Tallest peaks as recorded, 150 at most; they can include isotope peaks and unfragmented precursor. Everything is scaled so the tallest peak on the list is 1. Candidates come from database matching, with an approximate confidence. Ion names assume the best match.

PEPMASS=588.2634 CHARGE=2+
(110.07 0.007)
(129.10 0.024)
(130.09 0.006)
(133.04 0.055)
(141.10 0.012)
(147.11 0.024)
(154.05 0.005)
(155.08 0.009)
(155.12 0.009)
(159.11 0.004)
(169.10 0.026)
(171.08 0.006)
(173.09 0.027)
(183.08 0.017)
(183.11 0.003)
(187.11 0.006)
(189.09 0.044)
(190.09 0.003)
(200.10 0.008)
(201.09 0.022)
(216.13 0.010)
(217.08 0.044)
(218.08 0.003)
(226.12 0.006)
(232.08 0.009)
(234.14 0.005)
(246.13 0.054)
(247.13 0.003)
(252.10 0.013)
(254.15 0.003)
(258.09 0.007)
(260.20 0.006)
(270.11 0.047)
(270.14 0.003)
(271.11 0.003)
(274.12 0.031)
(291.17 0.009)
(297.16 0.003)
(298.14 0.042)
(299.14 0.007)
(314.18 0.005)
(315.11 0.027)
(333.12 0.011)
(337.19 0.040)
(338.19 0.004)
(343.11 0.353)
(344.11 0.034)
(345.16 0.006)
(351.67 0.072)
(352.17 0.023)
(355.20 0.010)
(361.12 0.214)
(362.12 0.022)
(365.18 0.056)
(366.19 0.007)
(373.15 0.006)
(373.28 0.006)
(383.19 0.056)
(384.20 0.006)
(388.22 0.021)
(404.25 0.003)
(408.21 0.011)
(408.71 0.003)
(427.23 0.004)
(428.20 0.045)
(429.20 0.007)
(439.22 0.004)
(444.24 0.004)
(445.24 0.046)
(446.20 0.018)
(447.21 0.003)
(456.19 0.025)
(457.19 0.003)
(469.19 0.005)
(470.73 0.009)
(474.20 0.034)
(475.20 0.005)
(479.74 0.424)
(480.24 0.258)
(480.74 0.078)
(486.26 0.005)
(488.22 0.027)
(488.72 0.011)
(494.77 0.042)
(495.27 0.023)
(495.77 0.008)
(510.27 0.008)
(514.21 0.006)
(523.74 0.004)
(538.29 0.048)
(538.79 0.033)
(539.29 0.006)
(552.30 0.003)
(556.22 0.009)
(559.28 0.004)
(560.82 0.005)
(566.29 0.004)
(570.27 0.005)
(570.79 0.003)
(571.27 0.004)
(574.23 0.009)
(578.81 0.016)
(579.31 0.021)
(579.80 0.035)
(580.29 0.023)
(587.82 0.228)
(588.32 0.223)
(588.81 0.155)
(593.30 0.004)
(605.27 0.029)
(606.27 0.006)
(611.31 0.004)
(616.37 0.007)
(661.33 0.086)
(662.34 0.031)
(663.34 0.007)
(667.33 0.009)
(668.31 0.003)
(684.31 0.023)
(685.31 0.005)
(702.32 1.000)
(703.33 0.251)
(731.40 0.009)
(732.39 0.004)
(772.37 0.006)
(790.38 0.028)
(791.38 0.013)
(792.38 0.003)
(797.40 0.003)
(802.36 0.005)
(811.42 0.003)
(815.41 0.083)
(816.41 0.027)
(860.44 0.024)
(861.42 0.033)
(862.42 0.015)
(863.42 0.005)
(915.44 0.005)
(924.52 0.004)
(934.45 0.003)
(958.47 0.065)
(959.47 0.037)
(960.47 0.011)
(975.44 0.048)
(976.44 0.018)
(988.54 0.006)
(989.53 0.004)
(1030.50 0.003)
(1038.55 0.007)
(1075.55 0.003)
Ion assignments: y1-H2O at 129.10 | y1-NH3 at 130.09 | imm. C(cam) at 133.04 | y1 at 147.11 | GP internal at 155.08 | a2 at 173.09 | b2-H2O at 183.08 | b2 at 201.09 | y2-H2O at 216.13 | AC[Carbamidomethyl] internal at 232.08 | y2 at 234.14 | C[Carbamidomethyl]I-CO internal at 246.13 | C[Carbamidomethyl]I-CO internal 13C at 247.13 | PC[Carbamidomethyl] internal at 258.09 | C[Carbamidomethyl]I internal at 274.12 | y3 at 291.17 | PC[Carbamidomethyl]G internal at 315.11 | a3 at 333.12 | b3-H2O at 343.11 | b3-H2O 13C at 344.11 | AC[Carbamidomethyl]I internal at 345.16 | y7++ at 351.67 | y7++ 13C at 352.17 | b3 at 361.12 | b3 13C at 362.12 | y4 at 388.22 | y8++ at 408.21 | y8++ 13C at 408.71 | y5-H2O at 427.23 | IPC[Carbamidomethyl]G internal at 428.20 | IPC[Carbamidomethyl]G internal 13C at 429.20 | y5 at 445.24 | b4-H2O at 456.19 | b4-H2O 13C at 457.19 | PC[Carbamidomethyl]GPG internal at 469.19 | b4 at 474.20 | b4 13C at 475.20 | y9++ at 488.22 | y9++ 13C at 488.72 | y10++ at 523.74 | PC[Carbamidomethyl]GPGS internal at 556.22 | y6 at 605.27 | y6 13C at 606.27 | y7-H2O at 684.31 | y7-H2O 13C at 685.31 | y7 at 702.32 | y7 13C at 703.33 | y8-H2O at 797.40 | y8 at 815.41 | y8 13C at 816.41 | y9 at 975.44 | y9 13C at 976.44
Candidate: EAC[Carbamidomethyl]IPC[Carbamidomethyl]GPGSK, 99%
Modified residues: carbamidomethylation on C3 and carbamidomethylation on C6
Error: +1.0 ppm
Matched intensity: 51%
Observed mass: 1174.512 Da
Another precursor seems to contribute: SEPAEPC[Carbamidomethyl]IGSK, charge 2, m/z 587.77; its peaks: b2 at 217.08 | y4 at 404.25 | b5 at 514.21 | y6 at 661.33 | y7 at 790.38 | y8 at 861.42 | y9 at 958.47

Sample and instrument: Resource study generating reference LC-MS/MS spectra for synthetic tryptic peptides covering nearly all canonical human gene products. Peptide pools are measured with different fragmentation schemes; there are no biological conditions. Sample details: run type: standard. Method used for fragmentation: HCD. These are synthetic peptides, not a digest.